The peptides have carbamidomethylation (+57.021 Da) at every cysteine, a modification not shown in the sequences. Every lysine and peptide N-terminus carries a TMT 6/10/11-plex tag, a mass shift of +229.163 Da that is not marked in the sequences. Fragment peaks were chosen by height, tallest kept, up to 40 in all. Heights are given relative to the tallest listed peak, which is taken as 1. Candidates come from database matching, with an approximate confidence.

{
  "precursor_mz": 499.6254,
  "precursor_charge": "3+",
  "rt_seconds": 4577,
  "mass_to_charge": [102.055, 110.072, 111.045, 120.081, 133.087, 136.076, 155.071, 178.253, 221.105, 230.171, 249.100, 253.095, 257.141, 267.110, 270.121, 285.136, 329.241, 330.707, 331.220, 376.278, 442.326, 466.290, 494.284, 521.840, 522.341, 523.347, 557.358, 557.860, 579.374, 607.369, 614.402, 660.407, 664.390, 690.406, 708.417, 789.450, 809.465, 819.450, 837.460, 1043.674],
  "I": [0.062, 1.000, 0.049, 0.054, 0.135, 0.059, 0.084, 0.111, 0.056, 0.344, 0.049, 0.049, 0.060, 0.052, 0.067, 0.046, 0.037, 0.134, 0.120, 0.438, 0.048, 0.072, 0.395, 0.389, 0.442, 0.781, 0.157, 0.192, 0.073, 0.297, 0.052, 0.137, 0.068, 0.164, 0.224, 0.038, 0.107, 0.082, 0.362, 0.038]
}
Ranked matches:
1. TYLTEHFK | 0.99
Calculated monoisotopic mass: 1495.8441 Da
Error: +6.9 ppm
Intensity explained: 72%
Bond coverage: 7 of 7
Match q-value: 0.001
Species: Desulfitobacterium hafniense
Cleavage: one end was not made by the enzyme
Stretches of unproven order: none
Fragment matches: y1 = 376.278; y2 = 523.347; y3 = 660.407; y3^2 = 330.707; y4 = 789.450; b1 = 331.220; b2 = 494.284; b3 = 607.369; b4 = 708.417; b5 = 837.460; b4-H2O = 690.406; b5-H2O = 819.450; a2 = 466.290; a3 = 579.374; a5 = 809.465; int(EH-H2O) = 249.100; int(HF-CO) = 257.141; int(EH) = 267.110; int(HF) = 285.136; immonium E = 102.055; immonium H = 110.072; immonium F = 120.081; immonium Y = 136.076; whole tag = 230.171

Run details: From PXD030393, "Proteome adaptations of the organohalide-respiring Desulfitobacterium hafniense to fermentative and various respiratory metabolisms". Taxon: Desulfitobacterium hafniense DCB-2. The sample: strain: DCB-2; material: cells; extract: OFF-Gel peptide fraction; fraction: 09. Protease used: trypsin. Setup: Orbitrap Fusion Lumos, HCD.